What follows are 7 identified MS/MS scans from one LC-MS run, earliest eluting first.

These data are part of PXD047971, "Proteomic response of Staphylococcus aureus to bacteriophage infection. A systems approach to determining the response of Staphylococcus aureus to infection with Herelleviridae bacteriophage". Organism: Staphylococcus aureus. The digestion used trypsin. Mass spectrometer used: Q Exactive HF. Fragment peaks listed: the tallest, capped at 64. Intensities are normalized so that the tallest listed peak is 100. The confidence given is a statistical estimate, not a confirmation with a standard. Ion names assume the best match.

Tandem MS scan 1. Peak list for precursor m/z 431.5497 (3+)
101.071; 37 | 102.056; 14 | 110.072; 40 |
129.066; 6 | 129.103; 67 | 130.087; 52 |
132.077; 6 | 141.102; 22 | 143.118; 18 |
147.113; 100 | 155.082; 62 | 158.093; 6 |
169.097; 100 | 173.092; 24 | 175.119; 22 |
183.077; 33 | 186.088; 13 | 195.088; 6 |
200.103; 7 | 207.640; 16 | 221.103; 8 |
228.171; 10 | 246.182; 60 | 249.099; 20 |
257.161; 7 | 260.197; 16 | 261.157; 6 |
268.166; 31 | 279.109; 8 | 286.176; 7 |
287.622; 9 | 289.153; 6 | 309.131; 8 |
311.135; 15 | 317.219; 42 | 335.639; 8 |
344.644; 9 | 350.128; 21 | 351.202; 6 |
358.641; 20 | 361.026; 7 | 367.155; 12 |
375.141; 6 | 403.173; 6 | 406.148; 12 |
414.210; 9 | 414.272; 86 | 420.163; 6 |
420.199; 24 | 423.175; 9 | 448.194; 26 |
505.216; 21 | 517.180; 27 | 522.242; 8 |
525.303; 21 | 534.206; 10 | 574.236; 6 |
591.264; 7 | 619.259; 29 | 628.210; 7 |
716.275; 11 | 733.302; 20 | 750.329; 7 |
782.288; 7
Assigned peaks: y1 +K 147.113; y2 +V 246.182; y3 +A 317.219; y4 +P 414.272; y4++ 207.640; y1-H2O 129.103; y1-NH3 130.087; y2-H2O 228.171; y5-NH3 525.303; b2-H2O 183.077; b3-H2O 311.135; b4-H2O 448.194; b5-H2O 505.216; b6-H2O 619.259; b7-H2O 733.302; b7-H2O++ 367.155; a1 102.056; a2 173.092; PA-CO internal 141.102; PA internal 169.097; HG internal 195.088; AQ internal 200.103; PAV internal 268.166; HGN internal 309.131; HGNN internal 423.175; Imm-Q 101.071; Imm-H 110.072
Possible sequences:
  EAQHGNNQPAVK	90%
Observed mass: 1291.627 Da; Order not shown by the fragments: E1-Q8

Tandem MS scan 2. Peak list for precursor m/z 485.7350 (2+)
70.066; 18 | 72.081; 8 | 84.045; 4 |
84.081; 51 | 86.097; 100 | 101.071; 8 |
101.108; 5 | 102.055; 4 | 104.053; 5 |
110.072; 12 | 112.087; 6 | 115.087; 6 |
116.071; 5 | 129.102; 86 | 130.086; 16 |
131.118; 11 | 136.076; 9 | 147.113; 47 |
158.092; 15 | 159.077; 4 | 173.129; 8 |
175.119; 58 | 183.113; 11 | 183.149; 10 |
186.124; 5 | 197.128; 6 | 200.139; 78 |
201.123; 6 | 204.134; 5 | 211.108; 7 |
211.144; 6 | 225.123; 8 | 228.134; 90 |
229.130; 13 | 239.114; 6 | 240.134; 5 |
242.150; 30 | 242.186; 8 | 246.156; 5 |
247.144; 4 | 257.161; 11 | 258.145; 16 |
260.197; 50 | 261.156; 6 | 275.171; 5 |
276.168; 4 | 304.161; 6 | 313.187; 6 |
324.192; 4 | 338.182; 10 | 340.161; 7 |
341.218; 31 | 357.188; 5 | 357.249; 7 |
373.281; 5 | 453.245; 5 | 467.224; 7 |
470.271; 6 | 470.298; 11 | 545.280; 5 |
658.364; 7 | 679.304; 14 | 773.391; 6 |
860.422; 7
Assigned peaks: y1 +R 175.119; y2 +Y 338.182; y3 +E 467.224; y5 +PD 679.304; y1-NH3 158.092; a1 101.108; Imm-P 70.066; Imm-E-H2O 84.045; Imm-K-NH3 84.081; Imm-E 102.055; Imm-R-NH3 112.087; Imm-Y 136.076
Possible sequences:
  KYPDEYR	90%
Observed mass: 969.455 Da; Order not shown by the fragments: K1-Y2, P3-D4

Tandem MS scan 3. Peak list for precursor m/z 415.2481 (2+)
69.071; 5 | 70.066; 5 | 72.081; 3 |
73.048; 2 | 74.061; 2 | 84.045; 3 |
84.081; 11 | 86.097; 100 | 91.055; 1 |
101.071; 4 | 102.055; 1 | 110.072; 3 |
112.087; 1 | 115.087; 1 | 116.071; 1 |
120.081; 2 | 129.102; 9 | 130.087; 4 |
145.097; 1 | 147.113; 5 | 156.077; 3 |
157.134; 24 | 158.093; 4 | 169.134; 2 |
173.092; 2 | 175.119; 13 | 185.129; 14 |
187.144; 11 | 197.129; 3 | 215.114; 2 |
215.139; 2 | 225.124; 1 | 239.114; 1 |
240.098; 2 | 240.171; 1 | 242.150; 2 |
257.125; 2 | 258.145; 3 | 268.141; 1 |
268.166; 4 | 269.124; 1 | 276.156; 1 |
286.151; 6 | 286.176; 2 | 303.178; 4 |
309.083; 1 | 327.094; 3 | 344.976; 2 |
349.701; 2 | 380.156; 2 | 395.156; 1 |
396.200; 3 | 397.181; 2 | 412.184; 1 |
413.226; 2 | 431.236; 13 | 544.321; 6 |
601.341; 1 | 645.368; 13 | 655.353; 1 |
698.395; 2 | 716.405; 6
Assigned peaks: y1 +R 175.119; y2 +Q 303.178; y3 +Q 431.236; y4 +I 544.321; y5 +T 645.368; y6 +A 716.405; b2 +IA 185.129; b3 +T 286.176; y1-NH3 158.093; y2-NH3 286.151; y3-H2O 413.226; y6-H2O 698.395; y6-H2O++ 349.701; b3-H2O 268.166; a2 157.134; AT-CO internal 145.097; AT internal 173.092; TI-CO internal 187.144; TI-H2O internal 197.129; TI internal 215.139; IQ internal 242.150; QQ internal 257.125; Imm-T 74.061; Imm-Q-NH3 84.045; Imm-L/I 86.097; Imm-Q 101.071; Imm-R-NH3 112.087
Possible sequences:
  IATIQQR	99%
Observed mass: 828.482 Da; Order not shown by the fragments: none

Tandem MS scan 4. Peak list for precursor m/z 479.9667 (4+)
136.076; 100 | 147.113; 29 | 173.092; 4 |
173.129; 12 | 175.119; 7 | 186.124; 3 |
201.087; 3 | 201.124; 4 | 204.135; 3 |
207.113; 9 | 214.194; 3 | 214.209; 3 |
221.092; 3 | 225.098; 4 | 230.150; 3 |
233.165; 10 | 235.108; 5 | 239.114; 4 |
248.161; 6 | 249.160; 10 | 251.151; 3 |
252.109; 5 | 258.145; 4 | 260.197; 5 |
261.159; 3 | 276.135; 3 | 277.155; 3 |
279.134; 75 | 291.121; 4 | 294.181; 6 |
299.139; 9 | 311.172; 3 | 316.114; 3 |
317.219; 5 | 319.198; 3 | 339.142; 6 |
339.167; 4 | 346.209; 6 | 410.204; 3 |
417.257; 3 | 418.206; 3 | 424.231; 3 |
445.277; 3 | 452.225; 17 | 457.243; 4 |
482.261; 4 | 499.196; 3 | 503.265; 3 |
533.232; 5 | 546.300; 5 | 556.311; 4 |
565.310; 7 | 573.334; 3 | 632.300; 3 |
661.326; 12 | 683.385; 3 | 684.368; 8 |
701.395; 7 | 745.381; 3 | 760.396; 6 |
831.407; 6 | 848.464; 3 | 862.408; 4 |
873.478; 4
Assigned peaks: y1 +K 147.113; y2 +T 248.161; y3 +A 319.198; y4 +Y 482.261; y7 +NHE 862.408; b2 +IY 277.155; y2-H2O 230.150; a2 249.160; AED internal 316.114; Imm-Y 136.076
Possible sequences:
  IYYAEDYHNHEYATK	90%
Observed mass: 1915.838 Da; Order not shown by the fragments: I1-Y2, Y3-H8, N9-E11

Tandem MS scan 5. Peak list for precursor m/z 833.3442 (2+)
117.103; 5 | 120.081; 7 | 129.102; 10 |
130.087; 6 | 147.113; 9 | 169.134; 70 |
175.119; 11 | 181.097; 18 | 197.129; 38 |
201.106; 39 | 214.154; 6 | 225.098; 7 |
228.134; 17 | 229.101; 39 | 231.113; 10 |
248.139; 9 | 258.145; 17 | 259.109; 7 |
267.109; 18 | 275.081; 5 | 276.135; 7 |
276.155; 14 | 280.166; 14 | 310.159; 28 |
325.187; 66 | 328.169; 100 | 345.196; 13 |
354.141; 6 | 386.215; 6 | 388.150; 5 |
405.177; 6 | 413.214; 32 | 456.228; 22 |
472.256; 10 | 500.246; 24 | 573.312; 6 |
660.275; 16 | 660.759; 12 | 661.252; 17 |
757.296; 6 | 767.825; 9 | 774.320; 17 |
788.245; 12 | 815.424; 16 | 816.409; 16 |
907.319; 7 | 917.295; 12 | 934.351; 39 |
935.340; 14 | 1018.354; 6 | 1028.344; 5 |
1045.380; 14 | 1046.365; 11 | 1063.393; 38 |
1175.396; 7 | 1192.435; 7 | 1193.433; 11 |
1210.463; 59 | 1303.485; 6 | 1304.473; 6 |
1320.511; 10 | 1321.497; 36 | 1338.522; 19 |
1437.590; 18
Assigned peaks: y1 +K 147.113; y2 +E 276.155; y3 +H 413.214; y4 +S 500.246; y5 +C[Carbamidomethyl] 660.275; y6 +N 774.320; y7 +C[Carbamidomethyl] 934.351; y8 +E 1063.393; y9 +F 1210.463; y10 +Q 1338.522; y11 +V 1437.590; y12++ +P 767.825; b2 +MP 229.101; b3 +V 328.169; b4 +Q 456.228; y1-H2O 129.102; y1-NH3 130.087; y2-H2O 258.145; y6-NH3 757.296; y8-H2O 1045.380; y8-NH3 1046.365; y9-NH3 1193.433; y10-H2O 1320.511; y10-NH3 1321.497; y10-H2O++ 660.759; y10-NH3++ 661.252; b3-H2O 310.159; a2 201.106; PV-CO internal 169.134; PV internal 197.129; SH internal 225.098; VQ internal 228.134; QF-CO internal 248.139; HE internal 267.109; C[Carbamidomethyl]N internal 275.081; QF internal 276.135; PVQ internal 325.187; SHE internal 354.141; QFE internal 405.177; PVQF internal 472.256; Imm-F 120.081
Possible sequences:
  MPVQFEC[Carbamidomethyl]NC[Carbamidomethyl]SHEK	99%
Observed mass: 1664.674 Da; Order not shown by the fragments: none

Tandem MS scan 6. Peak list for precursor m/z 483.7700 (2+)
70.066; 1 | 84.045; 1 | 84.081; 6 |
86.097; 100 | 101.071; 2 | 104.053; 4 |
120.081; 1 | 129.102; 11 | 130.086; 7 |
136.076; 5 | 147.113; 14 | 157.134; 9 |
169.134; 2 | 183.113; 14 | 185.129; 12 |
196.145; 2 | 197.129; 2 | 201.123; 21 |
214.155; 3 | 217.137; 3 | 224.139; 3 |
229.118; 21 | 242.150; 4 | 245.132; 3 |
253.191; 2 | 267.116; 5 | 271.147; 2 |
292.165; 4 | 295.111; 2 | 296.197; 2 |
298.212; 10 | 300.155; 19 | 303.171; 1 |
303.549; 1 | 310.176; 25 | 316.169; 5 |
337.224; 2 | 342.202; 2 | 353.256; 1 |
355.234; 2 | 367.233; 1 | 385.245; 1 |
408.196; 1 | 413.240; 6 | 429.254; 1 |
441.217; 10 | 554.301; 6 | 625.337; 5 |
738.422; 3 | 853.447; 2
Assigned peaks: y1 +K 147.113; y2 +Y 310.176; y3 +M 441.217; y4 +L 554.301; y5 +A 625.337; y6 +L 738.422; y7 +D 853.447; b2 +LD 229.118; b3 +L 342.202; b4 +A 413.240; y1-H2O 129.102; y1-NH3 130.086; y2-H2O 292.165; a2 201.123; a4 385.245; LA-CO internal 157.134; LA internal 185.129; LM-CO internal 217.137; LM internal 245.132; MY-CO internal 267.116; MY internal 295.111; LAL internal 298.212; DLA internal 300.155; ALM internal 316.169; LMY internal 408.196; LALM internal 429.254; Imm-K-NH3 84.081; Imm-L/I 86.097; Imm-M 104.053; Imm-Y 136.076
Possible sequences:
  LDLALMYK	99%
Observed mass: 965.525 Da; Order not shown by the fragments: none

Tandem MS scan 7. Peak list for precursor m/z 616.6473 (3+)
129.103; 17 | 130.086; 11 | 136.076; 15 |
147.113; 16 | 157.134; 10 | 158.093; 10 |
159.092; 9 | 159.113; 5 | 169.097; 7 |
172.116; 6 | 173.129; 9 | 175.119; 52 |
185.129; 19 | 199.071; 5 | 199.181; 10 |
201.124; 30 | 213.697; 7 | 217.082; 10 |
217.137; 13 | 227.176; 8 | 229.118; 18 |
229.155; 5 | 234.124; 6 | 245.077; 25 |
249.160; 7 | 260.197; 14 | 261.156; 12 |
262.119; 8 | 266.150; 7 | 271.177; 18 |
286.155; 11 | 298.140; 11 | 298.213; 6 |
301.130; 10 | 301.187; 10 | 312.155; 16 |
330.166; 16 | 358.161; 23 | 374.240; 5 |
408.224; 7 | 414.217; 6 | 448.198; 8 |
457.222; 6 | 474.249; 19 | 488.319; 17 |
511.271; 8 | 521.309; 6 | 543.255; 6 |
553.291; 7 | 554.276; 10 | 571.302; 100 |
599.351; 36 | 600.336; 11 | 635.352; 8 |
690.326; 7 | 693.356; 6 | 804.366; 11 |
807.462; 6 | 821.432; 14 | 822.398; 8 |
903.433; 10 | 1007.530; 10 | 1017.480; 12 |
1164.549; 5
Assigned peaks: y1 +R 175.119; y4 +PAM 474.249; y5 +P 571.302; y5++ 286.155; b4 543.255; b5 +F 690.326; b6 +N 804.366; b7 +V 903.433; b8 +N 1017.480; b9 +F 1164.549; y1-NH3 158.093; y4-NH3 457.222; y5-NH3 554.276; a2 249.160; PPA internal 266.150; Imm-Y 136.076
Possible sequences:
  IYEHFNVNFIPPAMR	99%
Observed mass: 1846.920 Da; Order not shown by the fragments: I1-H4, P12-M14
Looks chimeric with: LALLEADVNFK (2+), giving y1 147.113; b2 185.129; b3 298.213; y3 408.224; y6 693.356; y7 822.398